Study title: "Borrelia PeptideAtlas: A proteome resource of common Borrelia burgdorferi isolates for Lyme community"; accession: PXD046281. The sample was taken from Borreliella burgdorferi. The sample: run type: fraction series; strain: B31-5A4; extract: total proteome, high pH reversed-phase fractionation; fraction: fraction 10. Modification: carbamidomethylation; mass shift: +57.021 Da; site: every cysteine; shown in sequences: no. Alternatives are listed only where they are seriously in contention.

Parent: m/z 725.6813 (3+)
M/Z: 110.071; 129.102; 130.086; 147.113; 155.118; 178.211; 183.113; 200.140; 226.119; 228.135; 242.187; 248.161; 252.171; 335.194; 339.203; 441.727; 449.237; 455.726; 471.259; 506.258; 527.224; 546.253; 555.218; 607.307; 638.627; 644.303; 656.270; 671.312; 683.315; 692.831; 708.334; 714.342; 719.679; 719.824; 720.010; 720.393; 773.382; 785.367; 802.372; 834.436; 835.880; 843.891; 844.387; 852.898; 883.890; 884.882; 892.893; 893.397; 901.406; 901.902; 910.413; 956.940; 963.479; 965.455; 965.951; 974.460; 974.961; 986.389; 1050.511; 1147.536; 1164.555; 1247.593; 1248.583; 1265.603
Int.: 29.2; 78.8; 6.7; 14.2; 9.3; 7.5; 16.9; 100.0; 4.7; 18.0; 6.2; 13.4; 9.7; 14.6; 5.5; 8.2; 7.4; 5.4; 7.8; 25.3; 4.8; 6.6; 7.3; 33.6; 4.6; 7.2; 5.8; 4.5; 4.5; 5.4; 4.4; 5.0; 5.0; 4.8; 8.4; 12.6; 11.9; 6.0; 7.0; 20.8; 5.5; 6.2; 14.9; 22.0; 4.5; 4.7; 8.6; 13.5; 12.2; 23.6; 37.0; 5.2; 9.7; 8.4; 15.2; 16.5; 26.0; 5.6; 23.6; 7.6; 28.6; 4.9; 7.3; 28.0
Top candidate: NLKN[+0.9840]TSNHTNSENLTGNSTK
Confidence: secure, 98%
Competing matches: none found
Mods: deamidation on N4
Molecular formula: C86H143N29O37
Explained intensity: 78%
Backbone bonds with an ion: 16 of 19
Fragment ions:
200.140  a2+
129.102  y1-H2O+
607.307  y6+
110.071  immonium H
1164.555  y11+
1265.603  y12+
974.961  y18++ isotope
506.258  y5+
901.902  y17-NH3++
1050.511  y10+
852.898  y16++
834.436  y8+
228.135  b2+
974.460  y18++
965.951  y18-NH3++
844.387  y16-NH3++
335.194  y3+
147.113  y1+
248.161  y2+
720.393  y7+
901.406  y17-H2O++
773.382  b7+
963.479  y9+
965.455  y18-H2O++
720.010  p-NH3+++
471.259  b4+
1147.536  y11-NH3+
449.237  y4+
1248.583  y12-NH3+
802.372  y15++
130.086  y1-NH3+
242.187  int LK
843.891  y16-H2O++
339.203  b3-NH3+
692.831  y13-H2O++
455.726  b8++
719.679  p-H2O+++
1247.593  y12-H2O+
719.824  b13-NH3++
671.312  b12++